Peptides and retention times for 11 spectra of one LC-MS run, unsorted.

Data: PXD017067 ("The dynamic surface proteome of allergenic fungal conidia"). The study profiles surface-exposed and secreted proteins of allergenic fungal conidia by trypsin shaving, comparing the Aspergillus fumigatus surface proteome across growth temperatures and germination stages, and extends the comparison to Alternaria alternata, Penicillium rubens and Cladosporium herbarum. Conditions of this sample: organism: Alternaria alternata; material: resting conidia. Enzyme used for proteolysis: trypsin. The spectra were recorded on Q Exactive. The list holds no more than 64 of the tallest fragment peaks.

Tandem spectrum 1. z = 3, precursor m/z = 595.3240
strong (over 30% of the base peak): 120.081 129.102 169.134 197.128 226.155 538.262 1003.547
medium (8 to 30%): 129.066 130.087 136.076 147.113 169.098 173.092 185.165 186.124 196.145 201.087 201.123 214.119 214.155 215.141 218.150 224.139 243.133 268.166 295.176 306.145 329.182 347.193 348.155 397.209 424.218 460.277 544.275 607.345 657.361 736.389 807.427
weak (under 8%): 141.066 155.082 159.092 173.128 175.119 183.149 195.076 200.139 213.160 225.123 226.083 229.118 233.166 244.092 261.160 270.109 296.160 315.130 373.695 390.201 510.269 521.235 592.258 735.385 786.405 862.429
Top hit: QLAENPKPVAEFLEAK [99%]
Matched peaks: y1 (147.113), y2 (218.150), y3 (347.193), y4 (460.277), y5 (607.345), y6 (736.389), y7 (807.427), y9 (1003.547), y1-H2O (129.102), y1-NH3 (130.087), y2-H2O (200.139), y2-NH3 (201.123), y3-H2O (329.182), b2-H2O (224.139), b2-NH3 (225.123), b3-H2O (295.176), b3-NH3 (296.160), b4-H2O (424.218), b5-H2O (538.262), a2 (214.155), internal PVA (268.166), internal AEN (315.130), internal AEF (348.155), internal EFL (390.201), internal PVAE (397.209), internal PVAEF (544.275), internal PVAEFL (657.361), imm. F (120.081)
RT (min): 34.0

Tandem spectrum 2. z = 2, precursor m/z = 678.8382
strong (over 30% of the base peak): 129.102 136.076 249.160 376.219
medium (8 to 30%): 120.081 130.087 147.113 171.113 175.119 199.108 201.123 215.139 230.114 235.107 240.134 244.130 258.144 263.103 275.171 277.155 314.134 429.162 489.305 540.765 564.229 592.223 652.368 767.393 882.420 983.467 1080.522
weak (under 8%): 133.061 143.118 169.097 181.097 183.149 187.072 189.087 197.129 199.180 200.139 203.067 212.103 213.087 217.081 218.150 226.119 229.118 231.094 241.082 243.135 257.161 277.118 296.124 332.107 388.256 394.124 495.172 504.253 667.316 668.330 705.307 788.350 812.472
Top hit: LYPTDDYITQK [99%]
Matched peaks: y1 (147.113), y2 (275.171), y3 (376.219), y4 (489.305), y5 (652.368), y6 (767.393), y7 (882.420), y8 (983.467), y9 (1080.522), y9++ (540.765), b2 (277.155), b6 (705.307), y1-H2O (129.102), y1-NH3 (130.087), y2-H2O (257.161), y2-NH3 (258.144), a2 (249.160), internal PT-CO (171.113), internal PT-H2O (181.097), internal TD-CO (189.087), internal IT-H2O (197.129), internal PT (199.108), internal TQ-H2O (212.103), internal IT (215.139), internal TD (217.081), internal TQ (230.114), internal PTD-H2O (296.124), internal PTD (314.134), internal TDD (332.107), internal DDY (394.124), internal PTDD (429.162), internal TDDY (495.172), internal PTDDY (592.223), imm. Y (136.076)
RT (min): 29.4

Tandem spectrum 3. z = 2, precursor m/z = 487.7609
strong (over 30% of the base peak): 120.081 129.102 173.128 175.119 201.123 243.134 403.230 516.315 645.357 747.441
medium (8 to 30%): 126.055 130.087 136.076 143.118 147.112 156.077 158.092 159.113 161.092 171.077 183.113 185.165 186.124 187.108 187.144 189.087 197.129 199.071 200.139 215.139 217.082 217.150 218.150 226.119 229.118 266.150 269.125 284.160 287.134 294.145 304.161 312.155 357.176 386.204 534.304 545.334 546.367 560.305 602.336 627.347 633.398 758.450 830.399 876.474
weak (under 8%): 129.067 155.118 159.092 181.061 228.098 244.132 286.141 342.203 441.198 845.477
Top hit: ESIELVER [99%]
Matched peaks: y1 (175.119), y2 (304.161), y3 (403.230), y4 (516.315), y5 (645.357), y7 (845.477), b2 (217.082), y1-NH3 (158.092), y2-NH3 (287.134), y3-NH3 (386.204), y5-H2O (627.347), b2-H2O (199.071), b3-H2O (312.155), b4-H2O (441.198), a2 (189.087), internal ELV (342.203)
RT (min): 23.8

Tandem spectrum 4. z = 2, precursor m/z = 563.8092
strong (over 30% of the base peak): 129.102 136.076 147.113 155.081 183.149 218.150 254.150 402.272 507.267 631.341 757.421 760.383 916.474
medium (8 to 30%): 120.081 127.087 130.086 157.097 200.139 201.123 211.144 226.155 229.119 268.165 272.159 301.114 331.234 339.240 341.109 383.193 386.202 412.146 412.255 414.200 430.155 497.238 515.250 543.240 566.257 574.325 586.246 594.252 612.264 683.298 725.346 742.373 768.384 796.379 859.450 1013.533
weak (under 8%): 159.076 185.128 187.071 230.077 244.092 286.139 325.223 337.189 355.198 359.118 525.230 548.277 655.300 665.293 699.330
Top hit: LPGVEGGDAIAK [99%]
Matched peaks: y1 (147.113), y2 (218.150), y3 (331.234), y4 (402.272), y6 (574.325), y7 (631.341), y8 (760.383), y9 (859.450), y10 (916.474), y11 (1013.533), y11++ (507.267), b2 (211.144), b3 (268.165), b8 (725.346), b9 (796.379), y1-H2O (129.102), y1-NH3 (130.086), y2-H2O (200.139), y2-NH3 (201.123), y8-H2O (742.373), a2 (183.149), a9 (768.384), internal PG-CO (127.087), internal PG (155.081), internal GV (157.097), internal EG-CO (159.076), internal AI (185.128), internal EG (187.071), internal VE (229.119), internal GGD (230.077), internal EGG (244.092), internal PGV (254.150), internal GVE (286.139), internal GGDA (301.114), internal EGGD (359.118), internal PGVE (383.193), internal PGVEGG (497.238)
RT (min): 24.3

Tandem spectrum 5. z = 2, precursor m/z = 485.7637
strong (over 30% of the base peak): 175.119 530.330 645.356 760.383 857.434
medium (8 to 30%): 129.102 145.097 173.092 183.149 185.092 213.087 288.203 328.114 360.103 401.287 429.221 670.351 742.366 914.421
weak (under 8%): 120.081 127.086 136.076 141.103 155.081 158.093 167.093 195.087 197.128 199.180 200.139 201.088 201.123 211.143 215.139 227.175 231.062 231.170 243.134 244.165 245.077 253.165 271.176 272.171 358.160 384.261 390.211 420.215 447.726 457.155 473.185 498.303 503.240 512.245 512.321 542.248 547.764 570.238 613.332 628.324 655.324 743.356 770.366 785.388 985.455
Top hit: LPDDELLR [99%]
Matched peaks: y1 (175.119), y2 (288.203), y3 (401.287), y4 (530.330), y5 (645.356), y6 (760.383), y7 (857.434), y7++ (429.221), b2 (211.143), b5 (570.238), y1-NH3 (158.093), y2-NH3 (271.176), y3-NH3 (384.261), y4-H2O (512.321), y5-NH3 (628.324), y6-H2O (742.366), y6-NH3 (743.356), y7-H2O++ (420.215), a2 (183.149), a5 (542.248), internal PD-CO (185.092), internal LL-CO (199.180), internal PD (213.087), internal EL-CO (215.139), internal LL (227.175), internal DD (231.062), internal EL (243.134), internal DE (245.077), internal PDD (328.114), internal DEL (358.160), internal DDE (360.103), internal PDDE (457.155), internal DDEL (473.185)
RT (min): 30.9

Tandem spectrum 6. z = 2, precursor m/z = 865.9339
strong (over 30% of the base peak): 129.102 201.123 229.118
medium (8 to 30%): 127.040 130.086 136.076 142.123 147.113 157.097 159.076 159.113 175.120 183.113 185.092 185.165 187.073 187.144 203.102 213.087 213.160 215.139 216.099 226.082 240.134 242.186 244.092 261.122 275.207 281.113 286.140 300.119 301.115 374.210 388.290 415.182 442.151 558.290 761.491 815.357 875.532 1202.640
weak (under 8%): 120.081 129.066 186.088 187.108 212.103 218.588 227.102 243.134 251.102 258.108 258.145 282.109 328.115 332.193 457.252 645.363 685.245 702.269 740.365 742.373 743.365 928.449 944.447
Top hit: DLGENPDDNPYIIKK [99%]
Matched peaks: y1 (147.113), y2 (275.207), y3 (388.290), y6 (761.491), y7 (875.532), y10 (1202.640), b2 (229.118), b3 (286.140), b4 (415.182), y1-H2O (129.102), y1-NH3 (130.086), y13-NH3++ (743.365), a2 (201.123), a3 (258.145), internal GEN (301.115), internal PDD (328.115), internal PYI (374.210), internal PDDNPY (702.269), imm. Y (136.076)
RT (min): 28.0

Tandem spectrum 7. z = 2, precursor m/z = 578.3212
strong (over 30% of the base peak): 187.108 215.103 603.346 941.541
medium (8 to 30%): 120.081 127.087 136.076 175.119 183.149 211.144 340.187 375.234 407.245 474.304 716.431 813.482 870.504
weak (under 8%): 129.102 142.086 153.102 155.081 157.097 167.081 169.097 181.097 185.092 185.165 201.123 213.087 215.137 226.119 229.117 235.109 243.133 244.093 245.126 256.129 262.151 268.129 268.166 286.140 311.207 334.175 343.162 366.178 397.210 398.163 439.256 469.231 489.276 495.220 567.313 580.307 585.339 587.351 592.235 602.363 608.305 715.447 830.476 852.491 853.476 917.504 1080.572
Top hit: DVAGPLEVLSR [99%]
Matched peaks: y1 (175.119), y2 (262.151), y3 (375.234), y4 (474.304), y5 (603.346), y6 (716.431), y7 (813.482), y7++ (407.245), y8 (870.504), y9 (941.541), b2 (215.103), b3 (286.140), b4 (343.162), y2-NH3 (245.126), y5-H2O (585.339), y8-H2O (852.491), y8-NH3 (853.476), b3-H2O (268.129), a2 (187.108), internal GP-CO (127.087), internal GP (155.081), internal PL-CO (183.149), internal LS (201.123), internal PL (211.144), internal LE-CO (215.137), internal AGP (226.119), internal EV (229.117), internal LE (243.133), internal GPL (268.166), internal PLE (340.187), internal GPLE (397.210), internal PLEV (439.256)
RT (min): 41.9

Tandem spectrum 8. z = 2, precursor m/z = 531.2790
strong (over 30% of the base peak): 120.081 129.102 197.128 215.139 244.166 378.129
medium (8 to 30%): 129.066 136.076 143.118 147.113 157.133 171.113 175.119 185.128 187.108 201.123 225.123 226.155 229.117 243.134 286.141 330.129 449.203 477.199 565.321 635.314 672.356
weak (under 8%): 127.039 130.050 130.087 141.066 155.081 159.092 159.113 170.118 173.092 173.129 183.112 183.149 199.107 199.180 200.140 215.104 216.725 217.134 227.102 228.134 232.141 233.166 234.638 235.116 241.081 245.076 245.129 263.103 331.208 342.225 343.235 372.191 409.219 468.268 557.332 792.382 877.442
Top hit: ELFDDVVPK [99%]
Matched peaks: y1 (147.113), y2 (244.166), y3 (343.235), y5 (557.332), y6 (672.356), b2 (243.134), y1-H2O (129.102), y1-NH3 (130.087), y2-H2O (226.155), b2-H2O (225.123), b3-H2O (372.191), a2 (215.139), internal DDV (330.129), internal FDD (378.129), internal FDDV (477.199), imm. F (120.081)
RT (min): 37.9

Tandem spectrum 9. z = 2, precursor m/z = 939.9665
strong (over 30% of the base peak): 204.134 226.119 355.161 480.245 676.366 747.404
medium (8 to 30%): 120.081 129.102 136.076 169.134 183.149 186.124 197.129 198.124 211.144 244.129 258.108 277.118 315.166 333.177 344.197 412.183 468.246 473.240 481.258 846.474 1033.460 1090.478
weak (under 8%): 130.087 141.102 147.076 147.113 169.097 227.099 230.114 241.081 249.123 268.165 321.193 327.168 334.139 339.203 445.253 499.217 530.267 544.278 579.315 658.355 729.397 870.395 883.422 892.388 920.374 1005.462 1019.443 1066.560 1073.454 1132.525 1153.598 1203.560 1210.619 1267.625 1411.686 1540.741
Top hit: IPQEGSGGSGYVAPVFEGK [99%]
Matched peaks: y1 (147.113), y2 (204.134), y3 (333.177), y4 (480.245), y5 (579.315), y6 (676.366), y7 (747.404), y8 (846.474), y10 (1066.560), y11 (1153.598), y12 (1210.619), y13 (1267.625), y15 (1411.686), y16 (1540.741), y18++ (883.422), b2 (211.144), b3 (339.203), b4 (468.246), b10 (870.395), b11 (1033.460), b12 (1132.525), b13 (1203.560), y1-H2O (129.102), y1-NH3 (130.087), y2-H2O (186.124), y3-H2O (315.166), y6-H2O (658.355), y7-H2O (729.397), b3-H2O (321.193), a2 (183.149), a11 (1005.462), internal AP-CO (141.102), internal AP (169.097), internal PV-CO (169.134), internal PV (197.129), internal PQ-CO (198.124), internal PQ (226.119), internal QE-CO (230.114), internal FE-CO (249.123), internal QE (258.108), internal VAP (268.165), internal FE (277.118), internal FEG (334.139), internal PVF (344.197), internal PQE (355.161), internal PQEG (412.183), internal PVFE (473.240), internal PQEGS (499.217), imm. F (120.081), imm. Y (136.076)
RT (min): 34.8

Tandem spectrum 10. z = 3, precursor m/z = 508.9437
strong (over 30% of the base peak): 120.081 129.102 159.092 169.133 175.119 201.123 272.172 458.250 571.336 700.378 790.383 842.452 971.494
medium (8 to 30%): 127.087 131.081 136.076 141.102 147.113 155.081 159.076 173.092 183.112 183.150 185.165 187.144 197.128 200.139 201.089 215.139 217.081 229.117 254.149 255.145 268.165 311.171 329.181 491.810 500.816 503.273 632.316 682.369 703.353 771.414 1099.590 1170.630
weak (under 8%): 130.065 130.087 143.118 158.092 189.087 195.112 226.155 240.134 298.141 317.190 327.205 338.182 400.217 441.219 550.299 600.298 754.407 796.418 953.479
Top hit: TGPVAKEAAELWPR [99%]
Matched peaks: y1 (175.119), y2 (272.172), y3 (458.250), y4 (571.336), y5 (700.378), y6 (771.414), y7 (842.452), y8 (971.494), y9 (1099.590), y9++ (550.299), y10 (1170.630), b2 (159.076), b8 (754.407), y1-NH3 (158.092), y2-NH3 (255.145), y5-H2O (682.369), y8-H2O (953.479), a2 (131.081), p-NH3+++ (503.273), internal GP-CO (127.087), internal GP (155.081), internal PV-CO (169.133), internal EA-CO (173.092), internal PV (197.128), internal AK (200.139), internal EA (201.089), internal GPV (254.149), internal PVA (268.165), internal AKE-H2O (311.171), internal AKE (329.181), internal AKEA (400.217), imm. W (159.092)
RT (min): 31.6

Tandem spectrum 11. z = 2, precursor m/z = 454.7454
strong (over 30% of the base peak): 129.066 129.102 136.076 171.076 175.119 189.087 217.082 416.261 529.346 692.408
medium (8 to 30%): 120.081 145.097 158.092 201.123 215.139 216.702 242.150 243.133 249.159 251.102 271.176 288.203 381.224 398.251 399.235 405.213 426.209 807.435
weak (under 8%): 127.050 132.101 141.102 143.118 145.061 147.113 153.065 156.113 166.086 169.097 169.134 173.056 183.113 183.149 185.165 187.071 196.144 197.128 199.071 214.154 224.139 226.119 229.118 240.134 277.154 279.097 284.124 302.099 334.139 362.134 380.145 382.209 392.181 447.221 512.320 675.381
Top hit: TDYIQIR [99%]
Matched peaks: y1 (175.119), y2 (288.203), y3 (416.261), y4 (529.346), y5 (692.408), y6 (807.435), b2 (217.082), b3 (380.145), y1-NH3 (158.092), y2-NH3 (271.176), y3-H2O (398.251), y3-NH3 (399.235), y4-NH3 (512.320), y5-NH3 (675.381), b2-H2O (199.071), b3-H2O (362.134), a2 (189.087), internal IQ-CO (214.154), internal IQ (242.150), internal YI-CO (249.159), internal DY-CO (251.102), internal YI (277.154), internal DY (279.097), internal DYI (392.181), internal YIQ (405.213), imm. Y (136.076)
RT (min): 24.3